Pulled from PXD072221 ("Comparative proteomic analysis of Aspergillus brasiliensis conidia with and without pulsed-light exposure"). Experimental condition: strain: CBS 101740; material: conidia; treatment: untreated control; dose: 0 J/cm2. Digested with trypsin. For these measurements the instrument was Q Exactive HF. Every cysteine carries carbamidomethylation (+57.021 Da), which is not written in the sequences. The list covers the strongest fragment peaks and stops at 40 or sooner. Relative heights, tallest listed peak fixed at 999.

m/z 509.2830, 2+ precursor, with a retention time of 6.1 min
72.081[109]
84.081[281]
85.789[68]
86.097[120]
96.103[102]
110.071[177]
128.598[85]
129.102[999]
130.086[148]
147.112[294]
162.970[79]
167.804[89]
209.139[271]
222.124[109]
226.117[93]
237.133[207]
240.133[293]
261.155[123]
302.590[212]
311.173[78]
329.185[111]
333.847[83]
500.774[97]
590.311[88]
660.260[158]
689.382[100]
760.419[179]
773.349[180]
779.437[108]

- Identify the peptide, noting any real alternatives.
  EKAVESLNK (confidence 99%)

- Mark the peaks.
  72.081,imm V
84.081,imm K-NH3
86.097,imm L/I
129.102,y1-H2O
130.086,y1-NH3
147.112,y1
240.133,b2-H2O
261.155,y2
311.173,b3-H2O
329.185,b3
590.311,y5
689.382,y6
760.419,y7

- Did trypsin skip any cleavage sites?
  Missed cleavage count: 1; located after K2.